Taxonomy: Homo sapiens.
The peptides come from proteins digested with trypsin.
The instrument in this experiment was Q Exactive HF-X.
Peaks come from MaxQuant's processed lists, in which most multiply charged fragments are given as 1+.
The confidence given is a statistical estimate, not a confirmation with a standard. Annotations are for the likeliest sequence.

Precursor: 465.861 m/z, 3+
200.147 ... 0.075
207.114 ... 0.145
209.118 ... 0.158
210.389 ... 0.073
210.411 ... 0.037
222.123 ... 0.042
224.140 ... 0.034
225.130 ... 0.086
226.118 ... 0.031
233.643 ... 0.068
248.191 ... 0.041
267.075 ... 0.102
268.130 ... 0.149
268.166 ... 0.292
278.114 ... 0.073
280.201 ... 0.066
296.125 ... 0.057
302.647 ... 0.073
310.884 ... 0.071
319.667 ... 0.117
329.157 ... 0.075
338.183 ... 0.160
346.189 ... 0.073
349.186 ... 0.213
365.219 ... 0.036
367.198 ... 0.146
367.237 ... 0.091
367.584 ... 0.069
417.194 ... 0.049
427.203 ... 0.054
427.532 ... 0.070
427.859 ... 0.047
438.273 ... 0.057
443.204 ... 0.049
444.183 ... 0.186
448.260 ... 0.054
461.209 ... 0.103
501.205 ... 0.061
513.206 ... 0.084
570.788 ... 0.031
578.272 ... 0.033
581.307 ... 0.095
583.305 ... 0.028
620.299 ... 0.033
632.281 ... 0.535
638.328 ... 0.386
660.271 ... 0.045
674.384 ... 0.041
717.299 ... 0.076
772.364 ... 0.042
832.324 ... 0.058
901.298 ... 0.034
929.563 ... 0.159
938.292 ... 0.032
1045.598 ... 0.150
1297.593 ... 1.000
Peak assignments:
mz,ion
638.33,y5
444.18,b4
338.18,y2
319.67,y5(2+)
581.31,y4
225.13,y3-NH3(2+)
513.21,b5-H3PO4
717.30,b7-H3PO4
329.16,b3
233.64,y3(2+)
832.32,b8-H3PO4
660.27,b6-H3PO4
Possible sequences:
1. RGDDS[+79.9663]FGDKYR (almost certain)
Formula: C55H83N18O23P
Theoretical neutral mass: 1394.5616 Da
Explained intensity: 23%
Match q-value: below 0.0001
Protein's organism: Homo sapiens
Observed mass: 1394.561 Da